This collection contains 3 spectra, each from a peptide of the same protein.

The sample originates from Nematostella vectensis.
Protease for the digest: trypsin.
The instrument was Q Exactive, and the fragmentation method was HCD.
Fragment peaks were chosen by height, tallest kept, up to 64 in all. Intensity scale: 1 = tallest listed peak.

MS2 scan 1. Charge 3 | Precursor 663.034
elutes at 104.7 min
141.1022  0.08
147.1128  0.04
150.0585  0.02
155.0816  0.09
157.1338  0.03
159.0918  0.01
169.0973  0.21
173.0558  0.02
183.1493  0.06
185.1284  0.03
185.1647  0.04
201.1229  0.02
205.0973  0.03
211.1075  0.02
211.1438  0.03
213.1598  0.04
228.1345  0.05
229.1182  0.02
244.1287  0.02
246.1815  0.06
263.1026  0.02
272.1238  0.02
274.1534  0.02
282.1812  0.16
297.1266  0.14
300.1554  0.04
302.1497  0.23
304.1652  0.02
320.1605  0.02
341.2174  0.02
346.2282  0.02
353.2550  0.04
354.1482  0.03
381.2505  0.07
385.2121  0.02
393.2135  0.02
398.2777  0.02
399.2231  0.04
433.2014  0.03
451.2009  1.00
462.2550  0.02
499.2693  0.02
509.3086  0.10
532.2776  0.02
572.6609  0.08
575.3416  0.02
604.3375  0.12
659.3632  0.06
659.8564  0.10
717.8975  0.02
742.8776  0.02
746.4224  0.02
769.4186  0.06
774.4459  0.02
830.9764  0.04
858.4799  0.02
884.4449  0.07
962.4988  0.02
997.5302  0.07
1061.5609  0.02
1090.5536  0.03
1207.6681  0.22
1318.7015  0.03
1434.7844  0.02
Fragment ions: 147.11 is y1, 246.18 is y2, 462.26 is y4, 575.34 is y5, 769.42 is y7, 385.21 is y7(2+), 884.44 is y8, 997.53 is y9, 499.27 is y9(2+), 1207.67 is y11, 604.34 is y11(2+), 1434.78 is y13, 717.90 is y13(2+), 774.45 is y14(2+), 858.48 is y16(2+), 572.66 is y16(3+), 173.06 is b2, 272.12 is b3, 1318.70 is y12-NH3, 659.36 is y12-H2O(2+), 659.86 is y12-NH3(2+), 244.13 is a3, 282.18 is int PAI, 341.22 is int IVQ, 381.25 is int VPAI, 399.22 is int IIDG, 509.31 is int PAIVQ
Putative peptide: GDVPAIVQPIIDGHLSEVK
Conf.: 99%
Close rivals: n/a

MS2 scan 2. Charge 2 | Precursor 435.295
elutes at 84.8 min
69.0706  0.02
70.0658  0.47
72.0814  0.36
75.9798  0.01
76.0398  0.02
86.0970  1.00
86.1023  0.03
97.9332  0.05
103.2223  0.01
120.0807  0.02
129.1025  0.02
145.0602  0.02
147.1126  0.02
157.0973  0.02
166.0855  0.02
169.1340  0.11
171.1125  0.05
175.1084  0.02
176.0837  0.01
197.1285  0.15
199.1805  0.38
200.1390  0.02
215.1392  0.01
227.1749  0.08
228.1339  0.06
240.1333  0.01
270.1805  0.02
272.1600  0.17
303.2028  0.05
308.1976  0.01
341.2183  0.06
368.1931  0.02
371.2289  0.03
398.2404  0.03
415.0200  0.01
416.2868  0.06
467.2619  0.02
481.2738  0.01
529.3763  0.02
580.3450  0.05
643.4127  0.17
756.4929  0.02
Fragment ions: 147.11 is y1, 303.20 is y3, 416.29 is y4, 643.41 is y6, 756.49 is y7, 227.17 is b2, 341.22 is b3, 129.10 is y1-H2O, 199.18 is a2, 157.10 is int GV, 171.11 is int LG, 200.14 is int IN-CO, 228.13 is int IN, 270.18 is int LGV, 398.24 is int NILG, 72.08 is imm. V, 86.10 is imm. L/I
Putative peptide: IINILGVK
Conf.: 99%
Close rivals: n/a

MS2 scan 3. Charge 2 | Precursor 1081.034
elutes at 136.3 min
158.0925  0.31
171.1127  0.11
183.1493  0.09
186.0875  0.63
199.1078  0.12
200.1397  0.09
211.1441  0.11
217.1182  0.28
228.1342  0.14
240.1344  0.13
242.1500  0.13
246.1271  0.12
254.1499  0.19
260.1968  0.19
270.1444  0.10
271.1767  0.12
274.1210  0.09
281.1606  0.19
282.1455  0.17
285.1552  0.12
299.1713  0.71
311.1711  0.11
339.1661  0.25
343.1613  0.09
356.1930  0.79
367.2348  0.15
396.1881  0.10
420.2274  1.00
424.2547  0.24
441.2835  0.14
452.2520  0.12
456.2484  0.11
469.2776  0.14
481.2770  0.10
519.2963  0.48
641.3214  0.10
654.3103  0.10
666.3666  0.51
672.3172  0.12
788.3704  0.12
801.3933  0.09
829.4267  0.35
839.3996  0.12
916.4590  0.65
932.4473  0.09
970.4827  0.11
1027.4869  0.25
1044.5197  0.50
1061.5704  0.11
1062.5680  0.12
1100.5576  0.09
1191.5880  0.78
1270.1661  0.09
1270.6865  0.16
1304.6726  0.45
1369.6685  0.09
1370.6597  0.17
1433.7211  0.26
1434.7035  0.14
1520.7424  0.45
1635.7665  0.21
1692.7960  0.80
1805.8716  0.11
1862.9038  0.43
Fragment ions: 260.20 is y2, 420.23 is y3, 519.30 is y4, 666.37 is y5, 829.43 is y6, 916.46 is y7, 1044.52 is y8, 1191.59 is y9, 1304.67 is y10, 1433.72 is y11, 1520.74 is y12, 1635.77 is y13, 1692.80 is y14, 1805.87 is y15, 1862.90 is y16, 186.09 is b2, 299.17 is b3, 356.19 is b4, 469.28 is b5, 641.32 is b7, 970.48 is b10, 1027.49 is y8-NH3, 281.16 is b3-H2O, 282.15 is b3-NH3, 339.17 is b4-NH3, 452.25 is b5-NH3, 158.09 is a2, 271.18 is a3, 441.28 is a5, 171.11 is int LG, 228.13 is int GLG, 242.15 is int ALG, 246.13 is int C(cam)L-CO, 274.12 is int C(cam)L, 343.16 is int GLGD
Putative peptide: NALGLGDSELFQSYFVC(cam)LK
Conf.: 99%
Close rivals: n/a

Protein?
MACPF domain-containing protein (NEMVEDRAFT_v1g196264, A7RF42).

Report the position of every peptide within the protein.
IINILGVK (509-516), NALGLGDSELFQSYFVCLK (651-669), GDVPAIVQPIIDGHLSEVK (825-843).

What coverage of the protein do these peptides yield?
5% of the protein: 46 of 967 residues.